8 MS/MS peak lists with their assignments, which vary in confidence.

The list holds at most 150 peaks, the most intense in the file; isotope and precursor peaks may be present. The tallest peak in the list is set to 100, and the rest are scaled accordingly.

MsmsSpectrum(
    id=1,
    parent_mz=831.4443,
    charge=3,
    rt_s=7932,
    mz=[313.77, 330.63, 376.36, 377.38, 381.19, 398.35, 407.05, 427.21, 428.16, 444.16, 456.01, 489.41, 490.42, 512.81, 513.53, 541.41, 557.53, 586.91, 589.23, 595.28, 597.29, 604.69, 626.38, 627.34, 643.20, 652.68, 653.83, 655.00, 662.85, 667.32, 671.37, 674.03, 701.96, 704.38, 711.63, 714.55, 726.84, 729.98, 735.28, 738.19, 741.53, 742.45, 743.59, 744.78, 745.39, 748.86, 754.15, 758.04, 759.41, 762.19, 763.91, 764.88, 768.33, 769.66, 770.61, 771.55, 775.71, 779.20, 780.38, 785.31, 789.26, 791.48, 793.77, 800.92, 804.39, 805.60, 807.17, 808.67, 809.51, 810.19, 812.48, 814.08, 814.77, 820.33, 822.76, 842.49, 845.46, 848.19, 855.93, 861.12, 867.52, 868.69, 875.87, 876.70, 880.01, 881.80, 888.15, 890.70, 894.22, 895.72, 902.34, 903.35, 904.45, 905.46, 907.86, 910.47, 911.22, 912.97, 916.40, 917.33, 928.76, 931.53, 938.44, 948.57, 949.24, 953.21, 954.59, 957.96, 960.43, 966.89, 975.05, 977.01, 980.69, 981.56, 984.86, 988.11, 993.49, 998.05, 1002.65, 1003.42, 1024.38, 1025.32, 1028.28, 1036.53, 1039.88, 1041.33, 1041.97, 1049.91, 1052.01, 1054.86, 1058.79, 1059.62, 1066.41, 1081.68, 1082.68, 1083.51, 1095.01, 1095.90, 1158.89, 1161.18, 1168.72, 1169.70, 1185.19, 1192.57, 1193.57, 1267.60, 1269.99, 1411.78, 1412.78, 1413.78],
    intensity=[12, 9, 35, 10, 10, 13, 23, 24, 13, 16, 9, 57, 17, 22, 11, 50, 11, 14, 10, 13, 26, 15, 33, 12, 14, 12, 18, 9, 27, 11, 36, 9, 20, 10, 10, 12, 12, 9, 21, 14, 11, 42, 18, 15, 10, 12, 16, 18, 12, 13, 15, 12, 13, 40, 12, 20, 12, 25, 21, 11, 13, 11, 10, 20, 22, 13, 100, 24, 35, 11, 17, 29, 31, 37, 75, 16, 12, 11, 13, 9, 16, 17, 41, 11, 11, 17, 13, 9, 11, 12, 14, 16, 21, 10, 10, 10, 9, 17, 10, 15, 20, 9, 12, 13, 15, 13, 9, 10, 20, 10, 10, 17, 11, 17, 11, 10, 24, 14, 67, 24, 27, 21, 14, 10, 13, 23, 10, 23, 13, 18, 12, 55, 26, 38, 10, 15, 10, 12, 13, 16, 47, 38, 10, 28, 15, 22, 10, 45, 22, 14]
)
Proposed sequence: unidentified

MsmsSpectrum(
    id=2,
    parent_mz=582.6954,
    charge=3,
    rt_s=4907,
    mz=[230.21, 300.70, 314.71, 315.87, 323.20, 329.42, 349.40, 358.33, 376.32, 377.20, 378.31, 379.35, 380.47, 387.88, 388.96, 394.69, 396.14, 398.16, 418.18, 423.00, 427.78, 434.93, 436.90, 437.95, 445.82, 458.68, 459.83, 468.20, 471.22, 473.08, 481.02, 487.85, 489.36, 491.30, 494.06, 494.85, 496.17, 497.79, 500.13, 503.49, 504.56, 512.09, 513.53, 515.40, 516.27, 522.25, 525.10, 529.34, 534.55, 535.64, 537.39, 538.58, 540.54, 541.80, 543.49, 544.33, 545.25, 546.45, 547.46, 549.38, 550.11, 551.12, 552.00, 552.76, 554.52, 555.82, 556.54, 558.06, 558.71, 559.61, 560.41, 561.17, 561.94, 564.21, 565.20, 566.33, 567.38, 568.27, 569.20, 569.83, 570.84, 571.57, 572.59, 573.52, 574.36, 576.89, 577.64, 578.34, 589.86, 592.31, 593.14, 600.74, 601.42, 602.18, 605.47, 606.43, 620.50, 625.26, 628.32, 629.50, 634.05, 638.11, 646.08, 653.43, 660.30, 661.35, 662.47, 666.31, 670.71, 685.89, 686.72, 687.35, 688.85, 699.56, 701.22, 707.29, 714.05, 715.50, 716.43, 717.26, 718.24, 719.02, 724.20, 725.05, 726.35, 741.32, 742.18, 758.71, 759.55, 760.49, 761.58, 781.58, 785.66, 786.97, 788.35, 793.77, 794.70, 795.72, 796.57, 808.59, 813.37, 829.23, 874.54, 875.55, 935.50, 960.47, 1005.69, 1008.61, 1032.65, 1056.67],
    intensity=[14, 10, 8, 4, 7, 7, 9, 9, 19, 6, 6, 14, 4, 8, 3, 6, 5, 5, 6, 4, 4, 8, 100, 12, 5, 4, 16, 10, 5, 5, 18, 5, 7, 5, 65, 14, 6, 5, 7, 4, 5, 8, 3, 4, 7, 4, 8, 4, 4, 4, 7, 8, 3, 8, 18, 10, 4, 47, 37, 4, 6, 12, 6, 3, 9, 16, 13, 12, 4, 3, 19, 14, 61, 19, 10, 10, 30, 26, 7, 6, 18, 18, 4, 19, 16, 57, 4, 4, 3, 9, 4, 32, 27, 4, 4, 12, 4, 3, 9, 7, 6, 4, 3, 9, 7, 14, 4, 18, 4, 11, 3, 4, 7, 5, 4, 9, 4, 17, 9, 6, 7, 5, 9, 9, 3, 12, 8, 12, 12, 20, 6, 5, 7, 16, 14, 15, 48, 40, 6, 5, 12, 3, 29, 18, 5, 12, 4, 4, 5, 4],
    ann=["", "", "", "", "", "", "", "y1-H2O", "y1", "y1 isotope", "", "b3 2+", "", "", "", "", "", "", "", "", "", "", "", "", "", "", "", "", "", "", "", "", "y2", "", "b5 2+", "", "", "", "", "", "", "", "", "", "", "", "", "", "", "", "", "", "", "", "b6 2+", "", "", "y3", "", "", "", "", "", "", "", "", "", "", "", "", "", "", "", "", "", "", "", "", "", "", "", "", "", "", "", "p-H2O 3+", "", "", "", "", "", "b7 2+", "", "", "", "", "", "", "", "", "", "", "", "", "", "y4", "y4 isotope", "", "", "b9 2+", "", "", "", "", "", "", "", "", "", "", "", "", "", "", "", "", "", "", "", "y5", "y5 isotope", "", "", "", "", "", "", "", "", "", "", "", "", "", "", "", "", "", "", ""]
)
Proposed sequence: (tmt)-K(tmt)AVNDVN(deam)GLK(tmt)
Probability: 75%
Also possible: (tmt)-K(tmt)AVN(deam)DVNGLK(tmt) 25%
Localization is not certain.

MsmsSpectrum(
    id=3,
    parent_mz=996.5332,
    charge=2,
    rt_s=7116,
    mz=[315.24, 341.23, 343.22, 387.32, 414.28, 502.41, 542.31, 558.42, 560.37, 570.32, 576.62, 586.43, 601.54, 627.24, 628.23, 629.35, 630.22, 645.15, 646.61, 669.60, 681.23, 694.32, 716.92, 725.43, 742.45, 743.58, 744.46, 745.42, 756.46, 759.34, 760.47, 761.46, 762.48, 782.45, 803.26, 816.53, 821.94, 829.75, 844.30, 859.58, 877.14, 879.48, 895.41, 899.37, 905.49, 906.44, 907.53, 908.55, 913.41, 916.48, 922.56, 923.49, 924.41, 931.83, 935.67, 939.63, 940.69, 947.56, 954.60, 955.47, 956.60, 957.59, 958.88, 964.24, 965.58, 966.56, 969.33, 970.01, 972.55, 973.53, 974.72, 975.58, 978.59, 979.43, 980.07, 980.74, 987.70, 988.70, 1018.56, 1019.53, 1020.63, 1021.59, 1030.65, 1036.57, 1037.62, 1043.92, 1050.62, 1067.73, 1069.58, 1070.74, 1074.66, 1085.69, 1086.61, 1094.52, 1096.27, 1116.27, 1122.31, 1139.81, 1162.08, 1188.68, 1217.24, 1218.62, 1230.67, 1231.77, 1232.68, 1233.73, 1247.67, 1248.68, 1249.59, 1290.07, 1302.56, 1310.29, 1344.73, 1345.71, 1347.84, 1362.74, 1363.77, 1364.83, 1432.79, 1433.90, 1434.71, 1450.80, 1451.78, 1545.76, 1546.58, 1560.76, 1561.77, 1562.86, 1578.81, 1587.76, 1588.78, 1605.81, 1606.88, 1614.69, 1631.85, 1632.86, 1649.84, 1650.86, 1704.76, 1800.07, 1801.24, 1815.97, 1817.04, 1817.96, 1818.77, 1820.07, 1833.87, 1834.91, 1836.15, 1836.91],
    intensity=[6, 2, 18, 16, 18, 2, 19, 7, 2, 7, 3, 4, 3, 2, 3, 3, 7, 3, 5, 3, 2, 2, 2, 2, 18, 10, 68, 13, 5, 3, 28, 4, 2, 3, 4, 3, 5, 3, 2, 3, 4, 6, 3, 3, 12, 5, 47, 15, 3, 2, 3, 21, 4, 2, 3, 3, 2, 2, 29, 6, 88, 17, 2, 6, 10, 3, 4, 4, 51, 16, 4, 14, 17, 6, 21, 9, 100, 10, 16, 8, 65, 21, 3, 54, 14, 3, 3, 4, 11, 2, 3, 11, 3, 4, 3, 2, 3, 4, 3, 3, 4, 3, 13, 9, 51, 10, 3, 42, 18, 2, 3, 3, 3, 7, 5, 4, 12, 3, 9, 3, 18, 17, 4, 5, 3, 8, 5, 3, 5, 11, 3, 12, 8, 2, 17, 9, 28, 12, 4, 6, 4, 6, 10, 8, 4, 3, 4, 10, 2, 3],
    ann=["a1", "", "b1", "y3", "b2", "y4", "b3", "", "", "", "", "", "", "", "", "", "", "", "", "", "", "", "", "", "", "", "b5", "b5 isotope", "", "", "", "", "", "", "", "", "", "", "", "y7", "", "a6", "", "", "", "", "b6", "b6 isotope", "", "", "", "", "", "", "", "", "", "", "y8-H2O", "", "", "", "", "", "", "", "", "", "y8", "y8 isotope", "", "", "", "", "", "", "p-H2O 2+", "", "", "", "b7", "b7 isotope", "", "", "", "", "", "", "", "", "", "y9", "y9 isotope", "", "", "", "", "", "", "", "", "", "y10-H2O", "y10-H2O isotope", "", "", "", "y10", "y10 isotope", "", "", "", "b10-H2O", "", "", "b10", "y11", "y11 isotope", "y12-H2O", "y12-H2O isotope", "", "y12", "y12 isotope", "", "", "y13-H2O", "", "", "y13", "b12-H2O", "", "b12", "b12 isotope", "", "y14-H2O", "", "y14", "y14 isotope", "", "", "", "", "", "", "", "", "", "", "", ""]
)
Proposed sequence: (tmt)-IAQSDYIP(ox)TQQDVLR
Probability: 60%
Also possible: other 40%

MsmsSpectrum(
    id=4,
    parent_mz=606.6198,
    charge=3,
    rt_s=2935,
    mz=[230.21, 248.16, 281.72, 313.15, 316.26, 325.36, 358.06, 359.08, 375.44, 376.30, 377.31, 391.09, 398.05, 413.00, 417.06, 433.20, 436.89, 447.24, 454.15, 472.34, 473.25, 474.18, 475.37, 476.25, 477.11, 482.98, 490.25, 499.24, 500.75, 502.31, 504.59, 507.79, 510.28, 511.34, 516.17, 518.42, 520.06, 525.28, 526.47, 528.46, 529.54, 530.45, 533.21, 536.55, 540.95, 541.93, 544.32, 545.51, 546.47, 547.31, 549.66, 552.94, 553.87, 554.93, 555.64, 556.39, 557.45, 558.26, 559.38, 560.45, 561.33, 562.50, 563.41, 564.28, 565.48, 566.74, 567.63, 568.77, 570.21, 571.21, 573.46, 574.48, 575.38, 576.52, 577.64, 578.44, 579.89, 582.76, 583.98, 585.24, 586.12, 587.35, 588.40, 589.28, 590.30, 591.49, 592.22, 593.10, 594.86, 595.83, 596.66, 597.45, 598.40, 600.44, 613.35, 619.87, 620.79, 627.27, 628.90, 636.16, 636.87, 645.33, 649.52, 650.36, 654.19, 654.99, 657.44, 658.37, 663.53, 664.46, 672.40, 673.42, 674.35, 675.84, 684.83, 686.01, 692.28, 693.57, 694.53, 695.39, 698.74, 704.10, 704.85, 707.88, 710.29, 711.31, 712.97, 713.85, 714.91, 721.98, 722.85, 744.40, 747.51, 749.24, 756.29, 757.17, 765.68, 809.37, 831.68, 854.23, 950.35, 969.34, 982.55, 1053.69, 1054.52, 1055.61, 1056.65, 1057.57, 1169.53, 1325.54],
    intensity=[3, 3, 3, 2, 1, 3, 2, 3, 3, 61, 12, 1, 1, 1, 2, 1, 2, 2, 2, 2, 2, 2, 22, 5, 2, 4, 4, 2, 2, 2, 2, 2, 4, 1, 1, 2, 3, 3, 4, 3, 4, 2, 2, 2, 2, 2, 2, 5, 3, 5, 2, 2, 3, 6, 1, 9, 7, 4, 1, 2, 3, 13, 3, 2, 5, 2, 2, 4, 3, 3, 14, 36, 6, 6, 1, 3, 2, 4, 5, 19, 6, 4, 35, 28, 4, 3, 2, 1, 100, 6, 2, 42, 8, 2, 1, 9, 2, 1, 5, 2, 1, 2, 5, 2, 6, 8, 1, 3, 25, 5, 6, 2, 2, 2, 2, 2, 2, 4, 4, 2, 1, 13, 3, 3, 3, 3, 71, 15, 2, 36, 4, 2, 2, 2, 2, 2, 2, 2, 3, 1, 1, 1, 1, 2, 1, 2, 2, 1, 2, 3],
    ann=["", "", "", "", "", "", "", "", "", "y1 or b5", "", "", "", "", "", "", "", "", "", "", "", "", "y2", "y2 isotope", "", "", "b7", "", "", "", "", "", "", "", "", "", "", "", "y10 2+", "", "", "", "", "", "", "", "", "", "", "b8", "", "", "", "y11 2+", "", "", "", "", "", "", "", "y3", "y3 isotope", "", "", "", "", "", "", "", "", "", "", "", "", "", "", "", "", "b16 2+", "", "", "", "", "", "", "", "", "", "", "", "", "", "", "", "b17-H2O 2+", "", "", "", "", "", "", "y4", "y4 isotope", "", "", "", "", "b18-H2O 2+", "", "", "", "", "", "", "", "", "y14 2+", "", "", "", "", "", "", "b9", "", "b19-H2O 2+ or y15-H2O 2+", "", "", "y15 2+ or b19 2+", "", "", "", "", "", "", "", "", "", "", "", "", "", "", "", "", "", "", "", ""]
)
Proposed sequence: GGSSSGGGYGSGGGGSSSVK(tmt)
Probability: 99%
Modifications: a TMT 6/10/11-plex tag on K20
Formula: C69[13C]4H117N22[15N]O31

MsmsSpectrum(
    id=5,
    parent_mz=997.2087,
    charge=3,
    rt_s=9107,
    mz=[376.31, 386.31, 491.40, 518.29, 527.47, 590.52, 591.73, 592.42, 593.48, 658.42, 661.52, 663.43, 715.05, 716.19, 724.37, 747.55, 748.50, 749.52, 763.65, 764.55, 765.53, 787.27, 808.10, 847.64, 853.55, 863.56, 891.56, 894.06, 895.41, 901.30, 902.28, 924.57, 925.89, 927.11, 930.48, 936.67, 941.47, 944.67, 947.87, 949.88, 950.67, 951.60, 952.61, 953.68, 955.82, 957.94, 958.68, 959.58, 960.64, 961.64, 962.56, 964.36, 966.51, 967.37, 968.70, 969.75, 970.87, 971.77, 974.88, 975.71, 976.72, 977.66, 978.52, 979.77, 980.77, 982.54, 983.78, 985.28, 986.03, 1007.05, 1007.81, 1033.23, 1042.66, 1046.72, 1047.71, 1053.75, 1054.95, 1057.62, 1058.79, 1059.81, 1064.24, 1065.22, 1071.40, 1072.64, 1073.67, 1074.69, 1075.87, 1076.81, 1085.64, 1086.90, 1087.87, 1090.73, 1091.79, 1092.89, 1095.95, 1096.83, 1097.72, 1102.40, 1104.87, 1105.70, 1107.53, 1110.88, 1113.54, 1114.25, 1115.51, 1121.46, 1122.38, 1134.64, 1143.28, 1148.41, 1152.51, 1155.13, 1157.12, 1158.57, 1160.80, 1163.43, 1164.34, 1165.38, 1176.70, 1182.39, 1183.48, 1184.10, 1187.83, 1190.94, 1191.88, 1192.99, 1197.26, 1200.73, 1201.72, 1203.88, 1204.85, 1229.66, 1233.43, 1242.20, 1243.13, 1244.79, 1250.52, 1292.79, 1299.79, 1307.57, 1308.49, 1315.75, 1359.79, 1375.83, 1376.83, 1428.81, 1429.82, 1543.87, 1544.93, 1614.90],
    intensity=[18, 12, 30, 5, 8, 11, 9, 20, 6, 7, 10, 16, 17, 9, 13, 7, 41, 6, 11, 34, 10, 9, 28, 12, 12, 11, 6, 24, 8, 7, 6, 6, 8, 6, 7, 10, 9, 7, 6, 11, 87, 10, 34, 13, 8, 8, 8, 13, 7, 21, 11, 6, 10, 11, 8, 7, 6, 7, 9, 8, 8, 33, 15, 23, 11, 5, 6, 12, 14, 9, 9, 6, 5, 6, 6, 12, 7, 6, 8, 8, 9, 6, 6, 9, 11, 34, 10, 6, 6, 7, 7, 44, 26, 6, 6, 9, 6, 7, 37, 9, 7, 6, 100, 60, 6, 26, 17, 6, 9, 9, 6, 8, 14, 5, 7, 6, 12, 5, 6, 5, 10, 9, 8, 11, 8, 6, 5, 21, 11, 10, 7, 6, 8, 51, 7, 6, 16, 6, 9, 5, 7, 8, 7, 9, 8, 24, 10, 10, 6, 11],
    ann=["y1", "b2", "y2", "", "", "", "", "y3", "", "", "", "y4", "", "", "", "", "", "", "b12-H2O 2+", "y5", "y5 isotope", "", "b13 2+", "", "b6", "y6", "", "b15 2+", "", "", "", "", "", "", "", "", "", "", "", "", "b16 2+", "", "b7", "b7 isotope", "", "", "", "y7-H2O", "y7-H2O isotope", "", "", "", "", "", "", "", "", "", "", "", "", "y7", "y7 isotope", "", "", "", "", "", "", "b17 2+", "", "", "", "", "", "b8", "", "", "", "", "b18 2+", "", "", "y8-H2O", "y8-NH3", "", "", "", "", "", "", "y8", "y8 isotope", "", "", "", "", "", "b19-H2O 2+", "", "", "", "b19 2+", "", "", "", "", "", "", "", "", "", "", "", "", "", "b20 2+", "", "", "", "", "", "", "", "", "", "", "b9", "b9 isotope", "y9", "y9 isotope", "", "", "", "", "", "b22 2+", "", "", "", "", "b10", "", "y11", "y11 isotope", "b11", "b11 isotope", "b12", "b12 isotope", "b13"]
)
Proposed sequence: (tmt)-GVPQIEVTFDIDAN(deam)GILNVTATDK(tmt)
Probability: 95%
Modifications: a TMT 6/10/11-plex tag on the N-terminus, deamidation on N14 and a TMT 6/10/11-plex tag on K24
Formula: C127[13C]8H219N29[15N]2O44

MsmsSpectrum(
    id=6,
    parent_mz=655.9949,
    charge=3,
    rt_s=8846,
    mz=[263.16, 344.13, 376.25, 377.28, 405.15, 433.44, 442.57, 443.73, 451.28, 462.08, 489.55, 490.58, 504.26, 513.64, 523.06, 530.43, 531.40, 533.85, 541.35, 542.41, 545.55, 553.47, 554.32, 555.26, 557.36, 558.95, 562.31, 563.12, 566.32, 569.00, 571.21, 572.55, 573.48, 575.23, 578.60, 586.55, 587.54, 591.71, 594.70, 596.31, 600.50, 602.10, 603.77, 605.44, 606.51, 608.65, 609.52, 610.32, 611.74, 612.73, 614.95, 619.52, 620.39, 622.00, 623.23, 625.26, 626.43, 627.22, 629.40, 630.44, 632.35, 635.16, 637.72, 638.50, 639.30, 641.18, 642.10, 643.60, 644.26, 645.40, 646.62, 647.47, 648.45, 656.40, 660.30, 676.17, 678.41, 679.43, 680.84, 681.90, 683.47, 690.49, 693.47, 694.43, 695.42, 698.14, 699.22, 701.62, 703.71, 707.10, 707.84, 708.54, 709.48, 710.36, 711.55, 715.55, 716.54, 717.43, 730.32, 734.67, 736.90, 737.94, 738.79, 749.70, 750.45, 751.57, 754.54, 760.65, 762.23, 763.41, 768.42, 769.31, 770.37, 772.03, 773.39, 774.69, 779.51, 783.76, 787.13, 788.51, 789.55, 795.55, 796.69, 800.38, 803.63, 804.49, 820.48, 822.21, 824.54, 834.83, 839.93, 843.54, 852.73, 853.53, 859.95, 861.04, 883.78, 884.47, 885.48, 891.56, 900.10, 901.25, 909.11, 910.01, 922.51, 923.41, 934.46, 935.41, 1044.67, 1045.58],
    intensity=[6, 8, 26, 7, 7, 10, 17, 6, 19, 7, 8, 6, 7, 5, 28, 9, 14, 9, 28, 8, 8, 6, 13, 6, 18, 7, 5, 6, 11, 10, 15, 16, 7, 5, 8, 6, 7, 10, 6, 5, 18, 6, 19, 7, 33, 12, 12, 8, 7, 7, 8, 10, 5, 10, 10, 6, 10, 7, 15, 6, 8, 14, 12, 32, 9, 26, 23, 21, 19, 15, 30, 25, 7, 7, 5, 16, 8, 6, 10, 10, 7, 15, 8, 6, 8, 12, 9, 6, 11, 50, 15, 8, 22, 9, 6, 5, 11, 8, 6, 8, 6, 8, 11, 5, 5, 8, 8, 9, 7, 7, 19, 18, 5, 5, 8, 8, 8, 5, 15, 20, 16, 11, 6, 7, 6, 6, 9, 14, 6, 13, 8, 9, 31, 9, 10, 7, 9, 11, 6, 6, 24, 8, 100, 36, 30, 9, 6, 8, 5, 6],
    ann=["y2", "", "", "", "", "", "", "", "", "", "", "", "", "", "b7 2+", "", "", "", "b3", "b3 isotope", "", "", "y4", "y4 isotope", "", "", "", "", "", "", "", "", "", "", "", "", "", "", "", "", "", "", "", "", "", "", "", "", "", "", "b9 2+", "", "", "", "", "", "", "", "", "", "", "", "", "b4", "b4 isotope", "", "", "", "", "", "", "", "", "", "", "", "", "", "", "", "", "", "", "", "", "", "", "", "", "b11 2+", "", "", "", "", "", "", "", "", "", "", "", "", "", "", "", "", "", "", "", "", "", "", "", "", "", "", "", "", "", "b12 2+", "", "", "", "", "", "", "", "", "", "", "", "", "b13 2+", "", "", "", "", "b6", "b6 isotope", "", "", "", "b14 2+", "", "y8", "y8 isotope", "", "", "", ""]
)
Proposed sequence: (tmt)-LPTPMDC(cam)PSAIYQLM
Probability: 85%
Also possible: other 15%
Modifications: a TMT 6/10/11-plex tag on the N-terminus and carbamidomethylation on C7
Formula: C84[13C]4H141N18[15N]O25S3

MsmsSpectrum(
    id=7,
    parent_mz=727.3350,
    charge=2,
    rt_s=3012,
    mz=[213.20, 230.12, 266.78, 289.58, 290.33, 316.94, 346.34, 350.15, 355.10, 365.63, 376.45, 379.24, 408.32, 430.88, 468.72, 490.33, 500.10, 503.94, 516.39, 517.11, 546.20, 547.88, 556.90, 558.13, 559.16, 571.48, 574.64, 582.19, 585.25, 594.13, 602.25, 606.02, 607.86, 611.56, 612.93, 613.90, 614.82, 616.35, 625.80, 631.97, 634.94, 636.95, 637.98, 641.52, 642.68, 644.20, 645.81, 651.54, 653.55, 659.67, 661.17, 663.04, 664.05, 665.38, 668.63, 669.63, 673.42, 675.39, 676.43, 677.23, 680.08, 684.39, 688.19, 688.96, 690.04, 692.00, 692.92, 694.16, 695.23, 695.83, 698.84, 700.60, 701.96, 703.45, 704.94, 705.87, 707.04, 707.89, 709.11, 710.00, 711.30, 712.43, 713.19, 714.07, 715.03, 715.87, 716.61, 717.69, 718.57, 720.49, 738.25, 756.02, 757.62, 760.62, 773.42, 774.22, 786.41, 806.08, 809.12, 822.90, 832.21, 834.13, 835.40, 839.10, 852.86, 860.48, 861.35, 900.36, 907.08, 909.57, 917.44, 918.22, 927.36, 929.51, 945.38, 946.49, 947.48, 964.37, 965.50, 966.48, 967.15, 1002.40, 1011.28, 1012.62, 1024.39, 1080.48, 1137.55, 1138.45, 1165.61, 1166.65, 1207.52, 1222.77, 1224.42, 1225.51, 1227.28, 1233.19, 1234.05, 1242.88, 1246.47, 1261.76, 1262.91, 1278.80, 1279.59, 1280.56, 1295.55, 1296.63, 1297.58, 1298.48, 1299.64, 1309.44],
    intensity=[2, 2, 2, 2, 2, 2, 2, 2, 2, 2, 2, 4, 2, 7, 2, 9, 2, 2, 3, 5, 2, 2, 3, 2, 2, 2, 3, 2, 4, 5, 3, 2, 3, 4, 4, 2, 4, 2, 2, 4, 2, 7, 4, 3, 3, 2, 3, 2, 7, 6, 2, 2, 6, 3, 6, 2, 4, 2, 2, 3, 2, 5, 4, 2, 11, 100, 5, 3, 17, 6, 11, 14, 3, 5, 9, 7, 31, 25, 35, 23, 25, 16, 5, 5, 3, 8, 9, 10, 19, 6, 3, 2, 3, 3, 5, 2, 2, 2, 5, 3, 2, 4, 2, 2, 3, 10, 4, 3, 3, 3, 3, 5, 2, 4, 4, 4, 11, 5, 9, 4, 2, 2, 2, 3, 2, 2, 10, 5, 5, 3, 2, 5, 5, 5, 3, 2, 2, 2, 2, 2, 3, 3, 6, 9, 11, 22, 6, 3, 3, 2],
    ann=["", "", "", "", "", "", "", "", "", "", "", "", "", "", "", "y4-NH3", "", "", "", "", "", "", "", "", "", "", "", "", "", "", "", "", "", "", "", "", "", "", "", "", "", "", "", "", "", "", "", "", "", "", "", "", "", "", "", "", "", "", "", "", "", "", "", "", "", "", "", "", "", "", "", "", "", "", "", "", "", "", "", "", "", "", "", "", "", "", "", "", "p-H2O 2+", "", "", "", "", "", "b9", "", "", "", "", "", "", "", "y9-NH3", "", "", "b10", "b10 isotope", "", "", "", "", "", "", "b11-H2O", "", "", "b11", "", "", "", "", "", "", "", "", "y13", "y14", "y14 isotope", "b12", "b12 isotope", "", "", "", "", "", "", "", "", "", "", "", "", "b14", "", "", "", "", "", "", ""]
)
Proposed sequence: (tmt)-SGGGGGGGGSSW(diox)GGR
Probability: 40%
Also possible: other 60%

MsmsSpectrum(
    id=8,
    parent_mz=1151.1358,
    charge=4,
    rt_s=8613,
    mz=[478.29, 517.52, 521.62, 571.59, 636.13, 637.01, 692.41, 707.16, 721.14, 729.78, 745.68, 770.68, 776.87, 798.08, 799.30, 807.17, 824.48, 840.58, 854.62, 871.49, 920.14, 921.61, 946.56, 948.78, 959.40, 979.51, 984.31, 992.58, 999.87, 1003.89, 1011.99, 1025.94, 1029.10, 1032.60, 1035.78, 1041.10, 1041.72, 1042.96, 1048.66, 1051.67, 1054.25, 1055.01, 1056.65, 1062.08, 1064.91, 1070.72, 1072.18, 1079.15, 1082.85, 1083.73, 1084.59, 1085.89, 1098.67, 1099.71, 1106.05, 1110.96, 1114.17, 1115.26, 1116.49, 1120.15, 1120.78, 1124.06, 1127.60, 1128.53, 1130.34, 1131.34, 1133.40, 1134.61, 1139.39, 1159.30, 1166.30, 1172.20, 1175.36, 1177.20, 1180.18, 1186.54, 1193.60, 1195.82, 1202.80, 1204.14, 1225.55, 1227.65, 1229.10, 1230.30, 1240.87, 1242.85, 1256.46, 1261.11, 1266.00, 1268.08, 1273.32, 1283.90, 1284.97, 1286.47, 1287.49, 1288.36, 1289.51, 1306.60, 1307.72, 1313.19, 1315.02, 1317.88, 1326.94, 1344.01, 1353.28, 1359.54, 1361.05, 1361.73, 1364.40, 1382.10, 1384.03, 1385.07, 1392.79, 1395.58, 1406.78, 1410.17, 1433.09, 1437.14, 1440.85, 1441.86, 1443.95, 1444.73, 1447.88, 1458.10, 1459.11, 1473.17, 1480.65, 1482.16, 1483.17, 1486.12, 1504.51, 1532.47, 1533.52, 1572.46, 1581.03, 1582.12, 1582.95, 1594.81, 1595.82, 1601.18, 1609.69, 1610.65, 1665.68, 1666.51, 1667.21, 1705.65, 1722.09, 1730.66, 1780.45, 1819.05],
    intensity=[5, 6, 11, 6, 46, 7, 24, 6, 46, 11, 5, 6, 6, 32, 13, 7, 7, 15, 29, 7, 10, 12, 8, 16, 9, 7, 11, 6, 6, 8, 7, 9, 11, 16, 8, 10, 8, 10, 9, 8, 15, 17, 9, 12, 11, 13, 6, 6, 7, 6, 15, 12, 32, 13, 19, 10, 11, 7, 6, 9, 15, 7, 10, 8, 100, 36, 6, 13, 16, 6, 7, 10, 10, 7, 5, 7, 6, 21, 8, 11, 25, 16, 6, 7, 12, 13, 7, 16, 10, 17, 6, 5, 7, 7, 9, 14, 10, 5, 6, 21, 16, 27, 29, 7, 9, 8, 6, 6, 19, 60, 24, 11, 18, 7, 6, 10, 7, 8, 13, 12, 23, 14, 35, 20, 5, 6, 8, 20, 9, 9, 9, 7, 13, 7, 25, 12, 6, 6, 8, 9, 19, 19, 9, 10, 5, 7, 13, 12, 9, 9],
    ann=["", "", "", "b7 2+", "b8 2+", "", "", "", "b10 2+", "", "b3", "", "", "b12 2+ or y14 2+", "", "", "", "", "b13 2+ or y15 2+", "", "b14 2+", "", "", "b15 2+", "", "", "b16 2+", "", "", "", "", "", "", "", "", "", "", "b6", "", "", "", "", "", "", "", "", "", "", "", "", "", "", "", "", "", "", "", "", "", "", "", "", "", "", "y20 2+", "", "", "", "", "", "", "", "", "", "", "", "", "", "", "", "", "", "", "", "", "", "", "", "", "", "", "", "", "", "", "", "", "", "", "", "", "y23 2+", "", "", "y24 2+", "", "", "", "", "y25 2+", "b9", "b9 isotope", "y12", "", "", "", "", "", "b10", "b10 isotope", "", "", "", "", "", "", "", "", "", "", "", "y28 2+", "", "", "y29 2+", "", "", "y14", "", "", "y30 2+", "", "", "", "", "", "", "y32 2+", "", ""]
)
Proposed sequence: (tmt)-TGK(tmt)PLSVELGPGIMGAIFDGIQRPLSDISSQTQSIYIPR as its M+1 isotope
Probability: 85%
Also possible: other 15%
Modifications: a TMT 6/10/11-plex tag on the N-terminus and a TMT 6/10/11-plex tag on K3
Formula: C200[13C]8H341N51[15N]2O61S

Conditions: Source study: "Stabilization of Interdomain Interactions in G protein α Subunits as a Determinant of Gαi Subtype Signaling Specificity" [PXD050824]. Sample source (organism): Homo sapiens. Proximity-labeling proteomics compared the interaction partners of the closely related G protein subunits Gαi1 and Gαi2 to explain why Gαi1 engages targets such as PDZ-RhoGEF more strongly. Labeled proteins were digested on bead, multiplexed with TMT 11-plex and fractionated, so each run mixes all conditions. Proteins were proteolysed with trypsin. The spectra come from Orbitrap Fusion, and fragmentation was by CID. Fragment masses are of low resolution, good to about 0.5 m/z.